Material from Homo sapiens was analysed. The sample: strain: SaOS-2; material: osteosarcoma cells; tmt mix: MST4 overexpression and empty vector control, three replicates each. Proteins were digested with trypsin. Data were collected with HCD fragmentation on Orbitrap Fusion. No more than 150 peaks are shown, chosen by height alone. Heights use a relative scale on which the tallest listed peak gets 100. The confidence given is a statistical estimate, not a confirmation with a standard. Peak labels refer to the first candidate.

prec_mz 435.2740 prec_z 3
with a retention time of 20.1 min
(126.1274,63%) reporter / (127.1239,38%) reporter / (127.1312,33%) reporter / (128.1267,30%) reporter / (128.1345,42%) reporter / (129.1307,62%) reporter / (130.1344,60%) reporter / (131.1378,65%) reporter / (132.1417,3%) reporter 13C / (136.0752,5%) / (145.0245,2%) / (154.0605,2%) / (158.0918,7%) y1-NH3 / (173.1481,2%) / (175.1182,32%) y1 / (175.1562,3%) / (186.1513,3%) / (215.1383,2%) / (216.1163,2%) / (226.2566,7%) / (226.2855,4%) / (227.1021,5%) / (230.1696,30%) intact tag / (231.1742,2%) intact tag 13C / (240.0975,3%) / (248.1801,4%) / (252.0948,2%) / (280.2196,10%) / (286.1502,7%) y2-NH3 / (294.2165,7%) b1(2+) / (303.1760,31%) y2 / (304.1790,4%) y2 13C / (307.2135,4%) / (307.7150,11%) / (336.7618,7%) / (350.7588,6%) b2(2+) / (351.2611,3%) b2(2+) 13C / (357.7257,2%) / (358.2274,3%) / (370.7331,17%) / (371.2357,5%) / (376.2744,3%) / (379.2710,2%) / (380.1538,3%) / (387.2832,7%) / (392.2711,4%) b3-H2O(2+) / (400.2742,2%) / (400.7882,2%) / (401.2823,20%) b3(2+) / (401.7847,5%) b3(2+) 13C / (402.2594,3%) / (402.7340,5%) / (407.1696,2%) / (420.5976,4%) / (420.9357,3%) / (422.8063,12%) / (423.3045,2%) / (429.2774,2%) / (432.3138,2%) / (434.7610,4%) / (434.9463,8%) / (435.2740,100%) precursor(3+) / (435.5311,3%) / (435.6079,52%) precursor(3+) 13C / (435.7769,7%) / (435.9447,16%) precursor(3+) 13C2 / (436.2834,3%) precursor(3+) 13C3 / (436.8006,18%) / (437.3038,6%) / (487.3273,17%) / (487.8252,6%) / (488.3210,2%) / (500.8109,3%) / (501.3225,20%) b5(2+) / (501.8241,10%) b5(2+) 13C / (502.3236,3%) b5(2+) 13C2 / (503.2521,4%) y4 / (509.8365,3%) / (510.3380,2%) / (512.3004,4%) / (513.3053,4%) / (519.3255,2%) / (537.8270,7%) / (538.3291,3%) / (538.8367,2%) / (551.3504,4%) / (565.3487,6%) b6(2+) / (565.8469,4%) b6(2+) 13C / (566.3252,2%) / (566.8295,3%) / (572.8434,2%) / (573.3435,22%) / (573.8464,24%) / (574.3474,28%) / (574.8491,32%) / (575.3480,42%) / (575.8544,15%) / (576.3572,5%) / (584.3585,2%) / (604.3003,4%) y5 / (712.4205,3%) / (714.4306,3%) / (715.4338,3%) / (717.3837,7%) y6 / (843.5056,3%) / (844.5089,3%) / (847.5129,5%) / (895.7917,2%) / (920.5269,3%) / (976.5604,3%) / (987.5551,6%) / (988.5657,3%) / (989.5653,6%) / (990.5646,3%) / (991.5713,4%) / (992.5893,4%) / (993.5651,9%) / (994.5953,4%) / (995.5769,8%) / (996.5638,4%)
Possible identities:
- [TMT6plex]-K[TMT6plex]LTAEQR, 0.98
Mods: a TMT 6/10/11-plex tag on the N-terminus and a TMT 6/10/11-plex tag on K1 | Chemical formula: C51[13C]8H104N14[15N]2O16 | Theoretical neutral mass: 1302.8025 Da | Precursor error: -1.8 ppm | Matched intensity: 60% | Cleavages seen: 5 of 6 | From protein: U4/U6 small nuclear ribonucleoprotein Prp3 (PRPF3, O43395) | Stretches of unproven order: A4-E5